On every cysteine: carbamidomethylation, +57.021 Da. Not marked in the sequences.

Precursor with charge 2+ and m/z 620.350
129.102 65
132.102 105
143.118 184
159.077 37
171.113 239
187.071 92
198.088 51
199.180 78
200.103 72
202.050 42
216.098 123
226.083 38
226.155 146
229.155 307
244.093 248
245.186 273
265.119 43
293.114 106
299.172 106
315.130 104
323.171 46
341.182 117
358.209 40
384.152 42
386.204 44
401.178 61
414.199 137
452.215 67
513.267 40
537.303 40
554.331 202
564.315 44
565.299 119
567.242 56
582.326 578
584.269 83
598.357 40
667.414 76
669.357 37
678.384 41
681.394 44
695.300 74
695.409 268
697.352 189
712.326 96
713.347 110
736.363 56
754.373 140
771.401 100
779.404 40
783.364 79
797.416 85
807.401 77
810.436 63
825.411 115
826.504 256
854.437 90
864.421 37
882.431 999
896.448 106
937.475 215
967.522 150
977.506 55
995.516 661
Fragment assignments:
ion	m/z
y1	132.102
a2	143.118
b2	171.113
y2	245.186
b3	299.172
int AQD	315.130
int DPK	341.182
a4	386.204
b4	414.199
int PKDQL	582.326
int PKDQLL	695.409
b7-H2O	736.363
b7	754.373
y7	826.504
a8	854.437
b8-H2O	864.421
b8	882.431
a9	967.522
b9-H2O	977.506
b9	995.516
Top hit: VAQDPKDQLLL 0.99
Modified residues: none
Elemental formula: C55H94N14O18
Calculated mass: 1238.6871 Da
Cleavages seen: 7 of 10
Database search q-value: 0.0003
Protein: Probable 3-ketoacyl-CoA thiolase (hadb-1, P34255)
Protein's organism: Caenorhabditis elegans
Neutral mass: 1238.685 Da
Residues the ladder does not order: V1-A2, P5-D7

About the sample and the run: Derived from Caenorhabditis elegans. Experimental condition: strain: syp-4::ha(ie29); gfp::cosa-1(meIs8); genotype: HA-tagged SYP-4, GFP-tagged COSA-1; material: meiotic nuclei from germline; time: young adult (48 hours after L1); medium: peptone-enriched nematode growth medium with E. coli OP50; treatment: bait: anti-HA antibody (SYP-4::HA); extract: anti-HA immunoprecipitation, in-gel digestion. Cleaved with chymotrypsin.